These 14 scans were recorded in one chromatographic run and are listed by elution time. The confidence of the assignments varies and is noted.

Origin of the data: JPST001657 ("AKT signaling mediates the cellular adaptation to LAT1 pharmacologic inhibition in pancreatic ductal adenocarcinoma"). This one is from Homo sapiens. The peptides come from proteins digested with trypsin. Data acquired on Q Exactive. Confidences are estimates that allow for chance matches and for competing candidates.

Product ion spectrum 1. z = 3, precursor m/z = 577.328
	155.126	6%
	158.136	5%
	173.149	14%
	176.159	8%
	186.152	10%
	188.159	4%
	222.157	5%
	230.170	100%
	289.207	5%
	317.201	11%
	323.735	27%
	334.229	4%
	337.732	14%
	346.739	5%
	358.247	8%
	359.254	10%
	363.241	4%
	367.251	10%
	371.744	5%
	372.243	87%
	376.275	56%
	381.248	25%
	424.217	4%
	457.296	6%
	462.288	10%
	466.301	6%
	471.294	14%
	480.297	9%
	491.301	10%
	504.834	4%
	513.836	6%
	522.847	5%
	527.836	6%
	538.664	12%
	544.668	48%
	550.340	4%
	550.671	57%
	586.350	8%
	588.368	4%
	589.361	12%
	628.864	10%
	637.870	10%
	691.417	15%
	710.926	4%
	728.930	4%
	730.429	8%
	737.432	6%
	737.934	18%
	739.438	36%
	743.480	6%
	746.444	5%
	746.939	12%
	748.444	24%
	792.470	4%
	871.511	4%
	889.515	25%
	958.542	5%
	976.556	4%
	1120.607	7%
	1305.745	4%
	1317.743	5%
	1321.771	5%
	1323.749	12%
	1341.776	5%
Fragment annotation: 376.275 y1; 491.301 y2; 691.417 y4; 792.470 y5; 889.515 y6; 317.201 b1; 337.732 b2^2+; 871.511 y6-H2O; 958.542 y7-H3PO4; 743.480 b3-H3PO4; 372.243 b3-H3PO4^2+; 471.294 b5-H3PO4^2+; 527.836 b6-H3PO4^2+; 628.864 b8-H3PO4^2+; 289.207 a1; 544.668 prec-H3PO4^3+; 230.170 intact tag
Assignment: (tmt)-SK(tmt)S(ph)PTISDK(tmt)
Certainty: 0.99
Close rivals: none

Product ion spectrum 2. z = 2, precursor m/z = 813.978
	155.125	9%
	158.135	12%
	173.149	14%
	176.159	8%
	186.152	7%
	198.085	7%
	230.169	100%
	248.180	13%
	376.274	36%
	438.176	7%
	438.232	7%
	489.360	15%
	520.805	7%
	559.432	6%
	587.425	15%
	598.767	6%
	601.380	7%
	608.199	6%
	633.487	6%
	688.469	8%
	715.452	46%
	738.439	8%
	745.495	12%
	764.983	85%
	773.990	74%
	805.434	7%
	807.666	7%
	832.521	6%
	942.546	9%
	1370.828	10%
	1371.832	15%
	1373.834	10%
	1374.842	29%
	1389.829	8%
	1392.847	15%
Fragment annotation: 376.274 y1; 489.360 y2; 715.452 y4; 587.425 b1; 688.469 b2; 745.495 b3; 942.546 y7-H3PO4; 520.805 b6-H3PO4^2+; 559.432 a1; 764.983 prec-H3PO4^2+; 230.169 intact tag
Assignment: (tmt)-K(tmt)TGS(ph)PEIK(tmt)
Certainty: 0.99
Close rivals: none

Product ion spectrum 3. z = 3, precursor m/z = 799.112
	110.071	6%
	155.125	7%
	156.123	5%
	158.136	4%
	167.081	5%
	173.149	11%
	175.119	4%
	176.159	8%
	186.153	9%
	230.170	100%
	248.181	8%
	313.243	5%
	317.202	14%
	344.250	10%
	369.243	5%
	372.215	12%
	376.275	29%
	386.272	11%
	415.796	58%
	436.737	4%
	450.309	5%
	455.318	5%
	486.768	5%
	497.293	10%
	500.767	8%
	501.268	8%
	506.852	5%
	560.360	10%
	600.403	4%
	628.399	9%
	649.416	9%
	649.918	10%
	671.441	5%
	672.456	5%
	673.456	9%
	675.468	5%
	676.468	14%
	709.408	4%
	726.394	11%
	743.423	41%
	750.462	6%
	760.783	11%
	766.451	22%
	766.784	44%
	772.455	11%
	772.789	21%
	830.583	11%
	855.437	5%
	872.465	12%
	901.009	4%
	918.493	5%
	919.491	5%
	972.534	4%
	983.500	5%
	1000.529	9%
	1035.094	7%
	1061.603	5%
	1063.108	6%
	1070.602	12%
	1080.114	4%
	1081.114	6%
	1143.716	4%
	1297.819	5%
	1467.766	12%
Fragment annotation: 376.275 y1; 830.583 y3; 415.796 y3^2+; 386.272 b1; 628.399 b3; 743.423 b4; 372.215 b4^2+; 872.465 b5; 436.737 b5^2+; 1000.529 b6; 500.767 b6^2+; 450.309 y4-H3PO4^2+; 506.852 y5-H3PO4^2+; 1297.819 y8-H3PO4; 649.416 y8-H3PO4^2+; 726.394 b4-NH3; 855.437 b5-NH3; 983.500 b6-NH3; 1467.766 b11-H3PO4; 600.403 a3; 972.534 a6; 766.451 prec-H3PO4^3+; 230.170 intact tag; 501.268 b6^2+ isotope; 649.918 y8-H3PO4^2+ isotope; 766.784 prec-H3PO4^3+ isotope
Assignment: (tmt)-RLEDEQPSTLS(ph)PK(tmt)K(tmt)
Certainty: 0.95
Close rivals: none

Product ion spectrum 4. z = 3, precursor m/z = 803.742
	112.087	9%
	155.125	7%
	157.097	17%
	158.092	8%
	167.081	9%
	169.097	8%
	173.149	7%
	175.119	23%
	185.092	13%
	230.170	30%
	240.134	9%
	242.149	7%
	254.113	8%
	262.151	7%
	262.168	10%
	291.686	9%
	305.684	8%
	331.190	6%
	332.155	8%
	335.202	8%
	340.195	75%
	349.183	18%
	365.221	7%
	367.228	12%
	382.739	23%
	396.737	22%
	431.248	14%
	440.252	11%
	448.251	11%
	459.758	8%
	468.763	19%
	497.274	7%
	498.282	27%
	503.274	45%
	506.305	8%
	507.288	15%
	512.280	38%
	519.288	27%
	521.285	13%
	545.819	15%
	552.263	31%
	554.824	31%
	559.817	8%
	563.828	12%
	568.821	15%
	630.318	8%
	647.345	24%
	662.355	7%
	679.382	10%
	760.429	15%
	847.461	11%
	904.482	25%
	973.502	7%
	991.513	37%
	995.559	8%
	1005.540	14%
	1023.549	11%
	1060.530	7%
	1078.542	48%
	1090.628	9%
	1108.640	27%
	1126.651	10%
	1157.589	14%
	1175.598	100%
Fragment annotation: 175.119 y1; 262.151 y2; 349.183 y3; 448.251 y4; 519.288 y5; 647.345 y6; 760.429 y7; 847.461 y8; 904.482 y9; 991.513 y10; 1078.542 y11; 1175.598 y12; 367.228 b1; 262.168 b2^2+; 305.684 b3^2+; 158.092 y1-NH3; 332.155 y3-NH3; 630.318 y6-NH3; 973.502 y10-H2O; 1060.530 y11-H2O; 1157.589 y12-H2O; 506.305 b2-NH3; 679.382 b4-H3PO4; 340.195 b4-H3PO4^2+; 396.737 b5-H3PO4^2+; 440.252 b6-H3PO4^2+; 468.763 b7-H3PO4^2+; 1023.549 b8-H3PO4; 512.280 b8-H3PO4^2+; 552.263 b8-H2O^2+; 568.821 b9-H3PO4^2+; 157.097 internal PS-CO; 167.081 internal PS-H2O; 185.092 internal PS; 242.149 internal LQ; 112.087 imm. R-NH3; 230.170 intact tag
Assignment: (tmt)-HRSS(ph)ISGSLPSSGSLQAVSSR
Certainty: 0.95
Close rivals: none

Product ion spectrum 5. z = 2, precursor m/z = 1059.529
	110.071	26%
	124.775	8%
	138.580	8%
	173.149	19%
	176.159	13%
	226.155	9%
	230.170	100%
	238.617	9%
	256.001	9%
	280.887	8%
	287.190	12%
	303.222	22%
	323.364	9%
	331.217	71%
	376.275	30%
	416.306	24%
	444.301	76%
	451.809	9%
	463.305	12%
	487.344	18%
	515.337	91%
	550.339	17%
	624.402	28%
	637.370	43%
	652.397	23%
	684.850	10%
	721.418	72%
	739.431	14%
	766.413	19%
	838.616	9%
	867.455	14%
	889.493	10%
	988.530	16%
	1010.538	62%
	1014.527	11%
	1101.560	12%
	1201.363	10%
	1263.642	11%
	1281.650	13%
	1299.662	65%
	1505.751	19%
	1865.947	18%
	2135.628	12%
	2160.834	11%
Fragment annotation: 376.275 y1; 463.305 y2; 550.339 y3; 637.370 y4; 766.413 y5; 867.455 y6; 1014.527 y7; 1101.560 y8; 1299.662 y10; 331.217 b1; 444.301 b2; 515.337 b3; 652.397 b4; 1281.650 y10-H2O; 684.850 y11-H3PO4^2+; 1505.751 y12-H3PO4; 721.418 b5-H3PO4; 303.222 a1; 416.306 a2; 487.344 a3; 624.402 a4; 1010.538 prec-H3PO4^2+; 110.071 imm. H; 230.170 intact tag
Assignment: (tmt)-TIAHS(ph)PTSFTESSSK(tmt)
Certainty: 0.85
Close rivals: (tmt)-TIAHSPT(ph)SFTESSSK(tmt) (prob. 0.10)
Too few site-determining ions to place the modification firmly.

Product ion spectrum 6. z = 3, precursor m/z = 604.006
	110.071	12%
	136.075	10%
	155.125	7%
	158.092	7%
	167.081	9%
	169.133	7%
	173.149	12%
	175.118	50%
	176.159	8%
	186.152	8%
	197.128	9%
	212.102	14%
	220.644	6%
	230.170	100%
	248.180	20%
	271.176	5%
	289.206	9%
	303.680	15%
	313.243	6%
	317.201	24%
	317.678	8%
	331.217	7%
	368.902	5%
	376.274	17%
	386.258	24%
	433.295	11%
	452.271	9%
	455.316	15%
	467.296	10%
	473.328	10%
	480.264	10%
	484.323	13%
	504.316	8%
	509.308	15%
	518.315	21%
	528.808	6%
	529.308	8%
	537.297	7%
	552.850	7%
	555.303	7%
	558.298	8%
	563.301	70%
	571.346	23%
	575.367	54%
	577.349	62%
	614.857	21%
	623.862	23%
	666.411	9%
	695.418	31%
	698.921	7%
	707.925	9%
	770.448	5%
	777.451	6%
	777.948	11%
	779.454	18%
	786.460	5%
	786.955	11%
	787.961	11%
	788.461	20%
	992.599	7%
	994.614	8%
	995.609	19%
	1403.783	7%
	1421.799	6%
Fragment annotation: 175.118 y1; 484.323 y4; 695.418 y6; 575.367 y8^2+; 317.201 b1; 480.264 b2; 558.298 b5^2+; 158.092 y1-NH3; 271.176 y2-NH3; 467.296 y4-NH3; 563.301 b3-H3PO4; 509.308 b5-H3PO4^2+; 614.857 b7-H3PO4^2+; 289.206 a1; 452.271 a2; 571.346 prec-H3PO4^3+; 666.411 internal PK(tmt)PN; 136.075 imm. Y; 230.170 intact tag
Assignment: (tmt)-SYT(ph)PK(tmt)PNPVIR
Certainty: 0.99
Close rivals: none

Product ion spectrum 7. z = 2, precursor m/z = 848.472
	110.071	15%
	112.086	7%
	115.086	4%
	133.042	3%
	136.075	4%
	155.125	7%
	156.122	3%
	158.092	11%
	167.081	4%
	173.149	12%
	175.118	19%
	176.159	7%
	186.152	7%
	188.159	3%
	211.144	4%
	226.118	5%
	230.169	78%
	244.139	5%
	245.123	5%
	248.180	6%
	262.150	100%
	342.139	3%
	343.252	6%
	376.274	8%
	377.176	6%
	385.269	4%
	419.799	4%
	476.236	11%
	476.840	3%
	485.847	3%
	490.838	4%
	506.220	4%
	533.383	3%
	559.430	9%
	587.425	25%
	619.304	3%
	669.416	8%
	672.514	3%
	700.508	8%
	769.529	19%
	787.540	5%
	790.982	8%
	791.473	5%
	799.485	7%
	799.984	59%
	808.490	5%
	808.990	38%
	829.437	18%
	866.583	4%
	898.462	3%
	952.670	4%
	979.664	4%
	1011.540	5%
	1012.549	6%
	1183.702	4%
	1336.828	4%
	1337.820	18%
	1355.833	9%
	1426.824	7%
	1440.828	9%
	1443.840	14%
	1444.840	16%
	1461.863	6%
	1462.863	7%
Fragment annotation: 175.118 y1; 262.150 y2; 377.176 y3; 506.220 y4; 619.304 y5; 829.437 y7; 587.425 b1; 700.508 b2; 158.092 y1-NH3; 244.139 y2-H2O; 245.123 y2-NH3; 898.462 y8-H3PO4; 1011.540 y9-H3PO4; 769.529 b3-H3PO4; 866.583 b4-H3PO4; 979.664 b5-H3PO4; 1336.828 b8-H3PO4; 559.430 a1; 672.514 a2; 799.485 prec-H3PO4^2+; 112.086 imm. R-NH3; 230.169 intact tag; 1012.549 y9-H3PO4 isotope
Assignment: (tmt)-K(tmt)LS(ph)PIIEDSR
Certainty: 0.90
Close rivals: none

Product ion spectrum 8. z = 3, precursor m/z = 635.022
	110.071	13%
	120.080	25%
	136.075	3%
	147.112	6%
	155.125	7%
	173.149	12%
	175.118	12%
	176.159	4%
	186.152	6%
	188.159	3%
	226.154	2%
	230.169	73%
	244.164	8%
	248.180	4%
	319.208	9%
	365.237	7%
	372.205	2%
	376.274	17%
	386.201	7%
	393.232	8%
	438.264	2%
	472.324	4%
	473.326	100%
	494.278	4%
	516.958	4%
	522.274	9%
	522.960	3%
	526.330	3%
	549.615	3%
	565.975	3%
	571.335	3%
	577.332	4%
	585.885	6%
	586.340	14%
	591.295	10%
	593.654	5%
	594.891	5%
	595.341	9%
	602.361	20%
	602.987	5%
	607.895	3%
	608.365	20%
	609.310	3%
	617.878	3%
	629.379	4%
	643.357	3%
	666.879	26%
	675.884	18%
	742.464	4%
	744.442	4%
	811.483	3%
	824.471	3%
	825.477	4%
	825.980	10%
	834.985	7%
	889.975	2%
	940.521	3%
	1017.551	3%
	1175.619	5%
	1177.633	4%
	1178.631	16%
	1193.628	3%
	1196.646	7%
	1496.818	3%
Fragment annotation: 376.274 y1; 473.326 y2; 744.442 y5; 607.895 y7^2+; 393.232 b1; 522.274 b2; 591.295 b3-H3PO4; 666.879 b8-H3PO4^2+; 365.237 a1; 494.278 a2; 602.361 prec-H3PO4^3+; 629.379 internal K(tmt)GVD; 136.075 imm. Y; 230.169 intact tag
Assignment: (tmt)-YES(ph)LK(tmt)GVDPK(tmt)
Certainty: 0.99
Close rivals: none

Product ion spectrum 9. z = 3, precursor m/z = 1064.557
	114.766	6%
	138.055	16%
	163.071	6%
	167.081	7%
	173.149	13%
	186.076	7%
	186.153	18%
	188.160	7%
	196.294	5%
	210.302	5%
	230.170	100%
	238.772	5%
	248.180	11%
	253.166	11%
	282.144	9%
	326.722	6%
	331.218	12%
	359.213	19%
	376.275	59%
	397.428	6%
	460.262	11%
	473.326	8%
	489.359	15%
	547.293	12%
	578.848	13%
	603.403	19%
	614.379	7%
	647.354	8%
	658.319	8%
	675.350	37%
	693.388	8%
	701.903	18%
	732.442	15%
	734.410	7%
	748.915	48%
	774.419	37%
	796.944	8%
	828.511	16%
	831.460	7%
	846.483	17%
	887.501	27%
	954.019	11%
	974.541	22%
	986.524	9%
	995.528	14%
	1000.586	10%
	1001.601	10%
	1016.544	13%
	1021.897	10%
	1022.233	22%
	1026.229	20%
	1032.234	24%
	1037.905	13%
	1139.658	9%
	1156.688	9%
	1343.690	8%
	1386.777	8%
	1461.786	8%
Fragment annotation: 376.275 y1; 489.359 y2; 603.403 y3; 732.442 y4; 846.483 y5; 974.541 y6; 1386.777 y10; 359.213 b1; 460.262 b2; 547.293 b3; 675.350 b4; 774.419 b5; 887.501 b6; 1000.586 b7; 1156.688 b8; 578.848 b8^2+; 658.319 b4-NH3; 1139.658 b8-NH3; 748.915 b12-H3PO4^2+; 331.218 a1; 647.354 a4; 230.170 intact tag
Assignment: (tmt)-ETSQVILRPSSS(ph)PNPTTIQNENLK(tmt)
Certainty: 0.80
Close rivals: (tmt)-ETSQVILRPSS(ph)SPNPTTIQNENLK(tmt) (prob. 0.10); (tmt)-ETSQVILRPS(ph)SSPNPTTIQNENLK(tmt) (prob. 0.05)
Too few site-determining ions to place the modification firmly.

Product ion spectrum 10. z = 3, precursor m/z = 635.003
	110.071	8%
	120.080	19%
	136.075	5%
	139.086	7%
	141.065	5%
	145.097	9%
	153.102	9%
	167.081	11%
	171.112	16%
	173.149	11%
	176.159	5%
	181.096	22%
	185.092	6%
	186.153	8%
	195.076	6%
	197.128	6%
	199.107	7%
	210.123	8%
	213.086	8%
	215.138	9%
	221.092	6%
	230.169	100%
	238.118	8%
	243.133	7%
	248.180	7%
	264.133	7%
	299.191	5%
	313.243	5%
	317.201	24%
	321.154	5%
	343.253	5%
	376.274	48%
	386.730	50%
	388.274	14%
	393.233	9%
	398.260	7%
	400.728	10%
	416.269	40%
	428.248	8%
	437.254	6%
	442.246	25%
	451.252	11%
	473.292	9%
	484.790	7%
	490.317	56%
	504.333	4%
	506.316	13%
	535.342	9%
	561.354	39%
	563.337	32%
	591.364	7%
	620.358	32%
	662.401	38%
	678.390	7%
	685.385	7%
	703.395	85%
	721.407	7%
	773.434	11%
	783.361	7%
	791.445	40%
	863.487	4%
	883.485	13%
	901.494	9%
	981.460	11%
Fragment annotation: 376.274 y1; 490.317 y2; 561.354 y3; 662.401 y4; 791.445 y5; 317.201 b1; 416.269 b2; 563.337 b3; 620.358 b4; 473.292 y2-NH3; 773.434 y5-H2O; 398.260 b2-H2O; 703.395 b5-H3PO4; 783.361 b5-H2O; 901.494 b7-H3PO4; 981.460 b7-H2O; 388.274 a2; 535.342 a3; 171.112 internal PT-CO; 181.096 internal PT-H2O; 197.128 internal TL-H2O; 199.107 internal PT; 215.138 internal TL; 243.133 internal LE; 120.080 imm. F; 230.169 intact tag
Assignment: (tmt)-SVFGT(ph)PTLETANK(tmt)
Certainty: 0.98
Close rivals: none

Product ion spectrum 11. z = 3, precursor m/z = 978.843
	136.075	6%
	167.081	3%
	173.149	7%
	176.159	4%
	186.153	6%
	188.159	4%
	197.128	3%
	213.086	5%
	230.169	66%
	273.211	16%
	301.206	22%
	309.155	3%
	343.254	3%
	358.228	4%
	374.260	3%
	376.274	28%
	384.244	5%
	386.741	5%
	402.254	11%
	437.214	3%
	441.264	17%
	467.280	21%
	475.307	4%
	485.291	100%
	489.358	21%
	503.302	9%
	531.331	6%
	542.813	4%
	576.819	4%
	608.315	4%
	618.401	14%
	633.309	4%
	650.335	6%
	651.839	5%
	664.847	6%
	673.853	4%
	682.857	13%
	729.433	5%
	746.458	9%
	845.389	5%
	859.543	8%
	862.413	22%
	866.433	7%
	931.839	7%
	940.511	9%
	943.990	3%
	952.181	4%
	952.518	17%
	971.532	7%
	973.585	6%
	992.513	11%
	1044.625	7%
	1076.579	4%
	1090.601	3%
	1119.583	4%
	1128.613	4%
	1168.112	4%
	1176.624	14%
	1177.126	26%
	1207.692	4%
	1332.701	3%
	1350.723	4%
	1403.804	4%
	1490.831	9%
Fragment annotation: 376.274 y1; 489.358 y2; 618.401 y3; 746.458 y4; 859.543 y5; 973.585 y6; 1044.625 y7; 1207.692 y8; 1403.804 y10; 301.206 b1; 402.254 b2; 503.302 b3; 576.819 b9^2+; 682.857 b11^2+; 729.433 y4-NH3; 384.244 b2-H2O; 485.291 b3-H2O; 673.853 b11-H2O^2+; 273.211 a1; 374.260 a2; 475.307 a3; 197.128 internal PV; 213.086 internal PD; 309.155 internal PPN; 437.214 internal PPNQ; 650.335 internal PPNQGR; 136.075 imm. Y; 230.169 intact tag
Assignment: (tmt)-ATTPPNQGRPDS(ph)PVYANLQELK(tmt)
Certainty: 0.85
Close rivals: (tmt)-ATT(ph)PPNQGRPDSPVYANLQELK(tmt) (prob. 0.10)
Too few site-determining ions to place the modification firmly.

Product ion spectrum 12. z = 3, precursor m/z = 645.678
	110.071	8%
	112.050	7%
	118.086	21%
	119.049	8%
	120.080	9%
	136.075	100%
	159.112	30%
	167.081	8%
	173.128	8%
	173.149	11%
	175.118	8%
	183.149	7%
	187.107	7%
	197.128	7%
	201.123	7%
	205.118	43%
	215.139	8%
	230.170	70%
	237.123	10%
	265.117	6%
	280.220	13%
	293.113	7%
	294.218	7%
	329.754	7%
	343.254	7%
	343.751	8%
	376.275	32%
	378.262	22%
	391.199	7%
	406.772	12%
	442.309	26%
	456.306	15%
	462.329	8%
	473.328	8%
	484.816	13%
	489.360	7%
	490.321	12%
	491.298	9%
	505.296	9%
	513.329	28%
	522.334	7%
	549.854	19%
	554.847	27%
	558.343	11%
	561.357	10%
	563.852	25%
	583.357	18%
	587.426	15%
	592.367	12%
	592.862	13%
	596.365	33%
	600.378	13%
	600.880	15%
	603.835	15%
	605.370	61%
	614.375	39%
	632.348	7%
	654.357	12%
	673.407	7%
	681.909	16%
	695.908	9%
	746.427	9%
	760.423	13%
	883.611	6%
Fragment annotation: 118.086 y1; 205.118 y2; 587.426 b1; 294.218 b1^2+; 343.751 b2^2+; 505.296 b5^2+; 187.107 y2-H2O; 378.262 b3-H3PO4^2+; 406.772 b4-H3PO4^2+; 456.306 b5-H3PO4^2+; 484.816 b6-H3PO4^2+; 513.329 b7-H3PO4^2+; 563.852 b8-H3PO4^2+; 603.835 b8-H2O^2+; 614.375 b9-H3PO4^2+; 654.357 b9-H2O^2+; 695.908 b10-H3PO4^2+; 760.423 b11-H3PO4^2+; 136.075 imm. Y; 230.170 intact tag
Assignment: (tmt)-K(tmt)VS(ph)GVGGTTYEISV
Certainty: 0.99
Close rivals: none

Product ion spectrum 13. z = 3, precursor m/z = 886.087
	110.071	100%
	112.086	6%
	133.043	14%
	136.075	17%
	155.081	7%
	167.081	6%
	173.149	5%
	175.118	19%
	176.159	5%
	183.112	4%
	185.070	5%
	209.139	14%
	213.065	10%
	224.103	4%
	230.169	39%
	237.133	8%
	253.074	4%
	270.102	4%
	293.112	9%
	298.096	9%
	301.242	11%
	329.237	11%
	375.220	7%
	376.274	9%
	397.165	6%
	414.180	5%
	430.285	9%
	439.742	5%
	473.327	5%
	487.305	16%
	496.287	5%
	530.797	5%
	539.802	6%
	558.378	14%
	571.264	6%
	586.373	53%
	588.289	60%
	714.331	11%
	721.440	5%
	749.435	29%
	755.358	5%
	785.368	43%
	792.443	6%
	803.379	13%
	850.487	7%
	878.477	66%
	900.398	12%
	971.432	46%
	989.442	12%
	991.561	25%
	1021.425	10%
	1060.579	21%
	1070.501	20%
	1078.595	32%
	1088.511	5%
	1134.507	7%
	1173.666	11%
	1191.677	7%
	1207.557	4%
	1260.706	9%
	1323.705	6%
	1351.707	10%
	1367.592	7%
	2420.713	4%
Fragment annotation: 175.118 y1; 588.289 y5; 329.237 b1; 430.285 b2; 487.305 b3; 586.373 b4; 749.435 b5; 878.477 b6; 991.561 b7; 1078.595 b8; 1191.677 b9; 1351.707 b10; 571.264 y5-NH3; 714.331 y7-H3PO4; 785.368 y8-H3PO4; 900.398 y9-H3PO4; 971.432 y10-H3PO4; 1070.501 y11-H3PO4; 1207.557 y12-H3PO4; 1367.592 y13-H3PO4; 1060.579 b8-H2O; 1173.666 b9-H2O; 301.242 a1; 558.378 a4; 721.440 a5; 850.487 a6; 1323.705 a10; 155.081 internal PG; 209.139 internal HV-CO; 237.133 internal HV; 270.102 internal C(cam)H-CO; 293.112 internal YE; 298.096 internal C(cam)H; 397.165 internal C(cam)HV; 414.180 internal PGMQ; 110.071 imm. H; 112.086 imm. R-NH3; 133.043 imm. C(cam); 136.075 imm. Y; 230.169 intact tag
Assignment: (tmt)-VTGVYELSLC(cam)HVADAGS(ph)PGMQR
Certainty: 0.99
Close rivals: none

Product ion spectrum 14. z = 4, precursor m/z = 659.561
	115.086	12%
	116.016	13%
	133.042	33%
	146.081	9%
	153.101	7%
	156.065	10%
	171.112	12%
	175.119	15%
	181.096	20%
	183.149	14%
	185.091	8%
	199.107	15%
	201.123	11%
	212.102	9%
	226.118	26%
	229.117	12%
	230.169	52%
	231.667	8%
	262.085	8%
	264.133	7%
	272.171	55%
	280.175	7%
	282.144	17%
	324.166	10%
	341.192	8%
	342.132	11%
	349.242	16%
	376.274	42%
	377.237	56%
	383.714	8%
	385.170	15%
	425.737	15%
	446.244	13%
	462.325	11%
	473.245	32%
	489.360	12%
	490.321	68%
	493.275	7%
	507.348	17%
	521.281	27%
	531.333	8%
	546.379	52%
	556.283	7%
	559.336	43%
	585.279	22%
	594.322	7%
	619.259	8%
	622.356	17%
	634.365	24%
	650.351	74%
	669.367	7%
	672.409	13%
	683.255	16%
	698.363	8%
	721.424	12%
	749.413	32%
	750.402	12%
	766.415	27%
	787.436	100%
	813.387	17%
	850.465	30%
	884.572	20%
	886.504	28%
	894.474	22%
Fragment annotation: 175.119 y1; 272.171 y2; 683.255 y5; 342.132 y5^2+; 377.237 b1; 490.321 b2; 650.351 b3; 749.413 b4; 850.465 b5; 341.192 y3-H3PO4; 585.279 y5-H3PO4; 619.259 y5-CH4SO; 698.363 y6-H3PO4; 813.387 y7-H3PO4; 349.242 a1; 462.325 a2; 622.356 a3; 721.424 a4; 133.042 imm. C(cam); 230.169 intact tag
Assignment: (tmt)-FIC(cam)VTPTTC(cam)SNTIDLPM(ox)S(ph)PR
Certainty: 0.99
Close rivals: none